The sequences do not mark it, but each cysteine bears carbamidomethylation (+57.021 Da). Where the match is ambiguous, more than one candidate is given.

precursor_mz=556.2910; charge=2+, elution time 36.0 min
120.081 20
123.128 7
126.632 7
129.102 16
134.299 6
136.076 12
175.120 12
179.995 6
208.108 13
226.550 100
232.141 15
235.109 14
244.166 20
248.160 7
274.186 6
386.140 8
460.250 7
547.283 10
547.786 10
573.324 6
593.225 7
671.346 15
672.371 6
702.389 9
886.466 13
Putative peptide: QPSPELLDGR (prob. 99%)
Modified residues: none
Elemental formula: C47H78N14O17
Monoisotopic mass: 1110.5669 Da
Matched intensity: 23%
Bonds covered: 4 of 9
Residues whose order the peaks leave open: Q1-P2, S3-L6, L7-D8
Fragment assignments:
y1: 175.120
b2-H2O: 208.108
y2: 232.141
y4: 460.250
prec-H2O 2+: 547.283
prec-H2O 2+ isotope: 547.786
y8: 886.466

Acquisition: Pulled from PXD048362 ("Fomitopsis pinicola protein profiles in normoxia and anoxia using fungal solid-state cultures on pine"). The sample material stems from Fomitopsis pinicola. The protein sample was treated with trypsin for digestion. Instrument used: Orbitrap Exploris 480.